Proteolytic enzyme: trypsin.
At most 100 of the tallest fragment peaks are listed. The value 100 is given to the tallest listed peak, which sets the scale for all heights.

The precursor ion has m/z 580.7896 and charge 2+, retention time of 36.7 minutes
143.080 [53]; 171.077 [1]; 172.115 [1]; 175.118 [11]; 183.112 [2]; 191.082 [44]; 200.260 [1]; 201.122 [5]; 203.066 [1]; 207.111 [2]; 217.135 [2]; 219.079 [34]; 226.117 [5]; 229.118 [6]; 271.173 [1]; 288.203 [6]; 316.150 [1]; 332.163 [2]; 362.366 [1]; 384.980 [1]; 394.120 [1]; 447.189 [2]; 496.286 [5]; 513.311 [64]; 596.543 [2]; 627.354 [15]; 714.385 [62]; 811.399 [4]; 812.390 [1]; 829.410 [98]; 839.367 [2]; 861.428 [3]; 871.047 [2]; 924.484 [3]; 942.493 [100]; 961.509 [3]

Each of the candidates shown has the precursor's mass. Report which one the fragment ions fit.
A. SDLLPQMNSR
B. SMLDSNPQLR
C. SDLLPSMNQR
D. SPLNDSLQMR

Candidate B.

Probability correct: 0.99
Peak annotations: 175.118 (y1), 191.082 (a2), 201.122 (LD-CO internal), 203.066 (DS internal), 219.079 (b2), 226.117 (PQ internal), 229.118 (LD internal), 271.173 (y2-NH3), 288.203 (y2), 316.150 (LDS internal), 332.163 (b3), 447.189 (b4), 496.286 (y4-NH3), 513.311 (y4), 627.354 (y5), 714.385 (y6), 811.399 (y7-H2O), 812.390 (y7-NH3), 829.410 (y7), 924.484 (y8-H2O), 942.493 (y8)